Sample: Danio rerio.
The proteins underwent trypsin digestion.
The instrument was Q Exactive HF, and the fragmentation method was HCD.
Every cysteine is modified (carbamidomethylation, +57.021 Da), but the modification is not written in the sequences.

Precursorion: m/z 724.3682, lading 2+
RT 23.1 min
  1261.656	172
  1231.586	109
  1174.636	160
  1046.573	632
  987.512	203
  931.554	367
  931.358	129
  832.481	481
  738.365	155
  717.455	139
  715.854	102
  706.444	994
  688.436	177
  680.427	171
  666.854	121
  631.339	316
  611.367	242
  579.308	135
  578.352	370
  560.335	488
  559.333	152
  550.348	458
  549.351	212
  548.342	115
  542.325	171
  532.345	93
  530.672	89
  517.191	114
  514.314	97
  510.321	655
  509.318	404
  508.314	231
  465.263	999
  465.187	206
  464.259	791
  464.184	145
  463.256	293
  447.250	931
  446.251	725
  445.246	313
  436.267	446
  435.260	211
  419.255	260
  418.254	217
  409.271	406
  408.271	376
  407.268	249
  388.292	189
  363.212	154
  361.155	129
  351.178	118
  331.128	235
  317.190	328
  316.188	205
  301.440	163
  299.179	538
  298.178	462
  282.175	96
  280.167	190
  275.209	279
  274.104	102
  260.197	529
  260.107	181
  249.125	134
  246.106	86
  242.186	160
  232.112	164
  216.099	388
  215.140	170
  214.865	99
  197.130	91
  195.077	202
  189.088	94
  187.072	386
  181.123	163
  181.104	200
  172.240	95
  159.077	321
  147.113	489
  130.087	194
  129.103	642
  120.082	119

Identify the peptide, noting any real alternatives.
DASQDVDESIIKK
Match probability: 0.99

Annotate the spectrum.
147.113 -> y1 +K; 275.209 -> y2 +K; 388.292 -> y3 +I; 717.455 -> y6 +ESI; 832.481 -> y7 +D; 931.554 -> y8 +V; 1046.573 -> y9 +D; 1174.636 -> y10 +Q; 1261.656 -> y11 +S; 631.339 -> y11²⁺; 666.854 -> y12²⁺ +A; 187.072 -> b2 +DA; 274.104 -> b3 +S; 517.191 -> b5 +QD; 129.103 -> y1-H2O; 130.087 -> y1-NH3; 579.308 -> y10-NH3²⁺; 159.077 -> a2; 246.106 -> a3; 715.854 -> precursor-NH3²⁺; 331.128 -> int(SQD)

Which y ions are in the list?
y1, y2, y3, y6, y7, y8, y9, y10, y11 and y12.

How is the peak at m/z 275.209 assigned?
That's y2 at m/z 275.209, in other words the last 2 residues (KK), charge 1+.

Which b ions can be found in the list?
b2, b3 and b5.

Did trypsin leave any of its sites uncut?
Yes: after K12 (1 in all).